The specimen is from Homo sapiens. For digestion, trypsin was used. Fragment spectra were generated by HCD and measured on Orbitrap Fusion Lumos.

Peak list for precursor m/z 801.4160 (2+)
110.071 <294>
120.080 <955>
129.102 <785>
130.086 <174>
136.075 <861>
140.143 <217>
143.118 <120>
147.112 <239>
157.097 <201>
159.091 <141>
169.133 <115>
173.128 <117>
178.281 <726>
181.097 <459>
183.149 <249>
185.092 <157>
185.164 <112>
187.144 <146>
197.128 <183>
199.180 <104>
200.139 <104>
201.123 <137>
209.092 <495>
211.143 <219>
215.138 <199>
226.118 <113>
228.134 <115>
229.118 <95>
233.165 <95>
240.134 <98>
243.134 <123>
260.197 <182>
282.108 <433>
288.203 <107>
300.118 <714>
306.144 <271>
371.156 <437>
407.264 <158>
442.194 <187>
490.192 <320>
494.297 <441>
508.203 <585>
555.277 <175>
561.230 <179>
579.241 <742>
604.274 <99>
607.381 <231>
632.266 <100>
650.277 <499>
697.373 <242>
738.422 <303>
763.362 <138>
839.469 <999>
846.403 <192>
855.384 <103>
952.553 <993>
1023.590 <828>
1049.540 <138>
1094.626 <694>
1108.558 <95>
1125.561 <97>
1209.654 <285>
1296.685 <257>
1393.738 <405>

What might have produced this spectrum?
(pyro)-QPPSDAALTMLSFIK
Match confidence: near certain
Next best: n/a

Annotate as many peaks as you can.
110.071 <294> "n/a"
120.080 <955> "F immonium"
129.102 <785> "y1-H2O"
130.086 <174> "y1-NH3"
136.075 <861> "n/a"
140.143 <217> "n/a"
143.118 <120> "n/a"
147.112 <239> "y1"
157.097 <201> "internal-PS-CO"
159.091 <141> "n/a"
169.133 <115> "n/a"
173.128 <117> "internal-LS-CO"
178.281 <726> "n/a"
181.097 <459> "a2"
183.149 <249> "n/a"
185.092 <157> "internal-PS"
185.164 <112> "n/a"
187.144 <146> "internal-LT-CO"
197.128 <183> "internal-LT-H2O"
199.180 <104> "n/a"
200.139 <104> "n/a"
201.123 <137> "internal-LS"
209.092 <495> "b2"
211.143 <219> "n/a"
215.138 <199> "internal-LT"
226.118 <113> "n/a"
228.134 <115> "n/a"
229.118 <95> "n/a"
233.165 <95> "n/a"
240.134 <98> "n/a"
243.134 <123> "n/a"
260.197 <182> "y2"
282.108 <433> "internal-PSD-H2O"
288.203 <107> "n/a"
300.118 <714> "internal-PSD"
306.144 <271> "b3"
371.156 <437> "internal-PSDA"
407.264 <158> "y3"
442.194 <187> "internal-PSDAA"
490.192 <320> "b5-H2O"
494.297 <441> "y4"
508.203 <585> "b5"
555.277 <175> "internal-PSDAAL"
561.230 <179> "b6-H2O"
579.241 <742> "b6"
604.274 <99> "n/a"
607.381 <231> "y5"
632.266 <100> "b7-H2O"
650.277 <499> "b7"
697.373 <242> "y13++"
738.422 <303> "y6"
763.362 <138> "b8"
839.469 <999> "y7"
846.403 <192> "b9-H2O"
855.384 <103> "n/a"
952.553 <993> "y8"
1023.590 <828> "y9"
1049.540 <138> "n/a"
1094.626 <694> "y10"
1108.558 <95> "n/a"
1125.561 <97> "n/a"
1209.654 <285> "y11"
1296.685 <257> "y12"
1393.738 <405> "y13"